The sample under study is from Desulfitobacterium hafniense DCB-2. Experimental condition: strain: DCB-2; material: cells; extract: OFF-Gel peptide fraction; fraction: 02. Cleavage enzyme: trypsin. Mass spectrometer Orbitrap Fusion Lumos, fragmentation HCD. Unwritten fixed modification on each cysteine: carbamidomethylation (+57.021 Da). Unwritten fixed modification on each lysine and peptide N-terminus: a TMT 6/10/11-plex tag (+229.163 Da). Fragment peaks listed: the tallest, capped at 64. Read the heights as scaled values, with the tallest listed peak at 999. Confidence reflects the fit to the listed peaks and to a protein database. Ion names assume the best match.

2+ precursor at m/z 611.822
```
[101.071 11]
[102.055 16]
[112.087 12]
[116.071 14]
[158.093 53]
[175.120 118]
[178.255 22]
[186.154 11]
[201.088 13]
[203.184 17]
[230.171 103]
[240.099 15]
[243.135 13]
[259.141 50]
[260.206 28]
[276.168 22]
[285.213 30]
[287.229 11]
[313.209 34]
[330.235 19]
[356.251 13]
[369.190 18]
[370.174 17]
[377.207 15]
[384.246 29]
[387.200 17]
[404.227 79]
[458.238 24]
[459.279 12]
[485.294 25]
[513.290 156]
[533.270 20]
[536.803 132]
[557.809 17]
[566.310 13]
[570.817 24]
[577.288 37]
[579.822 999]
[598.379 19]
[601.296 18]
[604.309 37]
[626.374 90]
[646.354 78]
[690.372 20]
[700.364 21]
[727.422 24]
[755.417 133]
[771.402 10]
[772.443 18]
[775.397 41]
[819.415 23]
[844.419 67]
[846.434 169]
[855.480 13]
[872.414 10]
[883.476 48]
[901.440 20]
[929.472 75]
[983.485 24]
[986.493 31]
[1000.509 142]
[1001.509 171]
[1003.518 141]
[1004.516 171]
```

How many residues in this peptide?
Length: 8 residues.

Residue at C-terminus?
Residue: arginine (R).

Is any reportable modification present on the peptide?
Yes. What should be reported: oxidation on M1.

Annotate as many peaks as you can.
* 175.120 = y1 +R
* 276.168 = y2 +T
* 404.227 = y3 +Q
* 533.270 = y4 +E
* 646.354 = y5 +I
* 775.397 = y6 +E
* 846.434 = y7 +A
* 377.207 = b1 +M(ox)
* 577.288 = b3 +AE
* 690.372 = b4 +I
* 819.415 = b5 +E
* 158.093 = y1-NH3
* 259.141 = y2-NH3
* 387.200 = y3-NH3
* 384.246 = b2-CH4SO
* 513.290 = b3-CH4SO
* 626.374 = b4-CH4SO
* 755.417 = b5-CH4SO
* 883.476 = b6-CH4SO
* 929.472 = b6-H2O
* 579.822 = p-CH4SO++
* 101.071 = Imm-Q
* 102.055 = Imm-E
* 112.087 = Imm-R-NH3
* 230.171 = cleaved tag

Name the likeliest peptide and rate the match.
M(ox)AEIEQTR (99%)

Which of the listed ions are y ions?
y1, y2, y3, y4, y5, y6 and y7.

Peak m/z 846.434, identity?
m/z 846.434 represents y7, namely the last 7 residues (AEIEQTR), charge 1+.

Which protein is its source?
PEGA domain-containing protein (Dhaf_4294, B8FUM9), residues 207 to 214.